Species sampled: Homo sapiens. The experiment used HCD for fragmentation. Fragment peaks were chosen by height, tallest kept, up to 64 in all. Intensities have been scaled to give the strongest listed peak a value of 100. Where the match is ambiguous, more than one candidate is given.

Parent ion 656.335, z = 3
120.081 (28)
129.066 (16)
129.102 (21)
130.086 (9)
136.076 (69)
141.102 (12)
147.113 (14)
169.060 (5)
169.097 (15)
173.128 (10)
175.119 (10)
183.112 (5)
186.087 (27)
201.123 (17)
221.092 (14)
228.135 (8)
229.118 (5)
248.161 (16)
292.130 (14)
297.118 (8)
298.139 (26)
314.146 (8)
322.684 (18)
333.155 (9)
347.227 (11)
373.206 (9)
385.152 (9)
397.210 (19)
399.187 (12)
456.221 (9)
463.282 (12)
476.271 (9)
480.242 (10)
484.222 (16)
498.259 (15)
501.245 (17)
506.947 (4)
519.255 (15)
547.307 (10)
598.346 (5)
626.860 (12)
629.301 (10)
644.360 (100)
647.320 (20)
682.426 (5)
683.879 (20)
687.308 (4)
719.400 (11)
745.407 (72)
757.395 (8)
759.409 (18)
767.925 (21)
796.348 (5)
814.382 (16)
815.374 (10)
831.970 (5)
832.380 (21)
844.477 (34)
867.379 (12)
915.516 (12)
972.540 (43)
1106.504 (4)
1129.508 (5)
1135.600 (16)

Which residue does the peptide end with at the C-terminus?
Lysine, K.

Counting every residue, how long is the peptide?
A total of 19 residues.

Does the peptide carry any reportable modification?
Nope.

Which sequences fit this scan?
QGFSVQGQYGAVTPAEVTK (very high)

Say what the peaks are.
120.08 imm F; 129.07 internal GA; 129.10 y1-18; 130.09 y1-17; 136.08 imm Y; 141.10 internal PA-28; 147.11 y1; 169.06 b2-17; 169.10 internal PA; 173.13 internal VT-28; 183.11 internal VT-18; 186.09 b2; 201.12 internal VT; 221.09 internal YG; 228.14 internal VQ; 229.12 internal EV; 248.16 y2; 292.13 internal QY; 298.14 internal PAE; 314.15 internal QGQ; 322.68 y6(2+); 333.16 b3; 347.23 y3; 373.21 y7(2+); 397.21 internal PAEV; 399.19 internal TPAE; 476.27 y4; 498.26 internal PAEVT; 501.25 b5-18; 519.26 b5; 547.31 y5; 629.30 b6-18; 644.36 y6; 647.32 b6; 687.31 b7-17; 745.41 y7; 814.38 b8-18; 815.37 b8-17; 844.48 y8; 915.52 y9; 972.54 y10; 1135.60 y11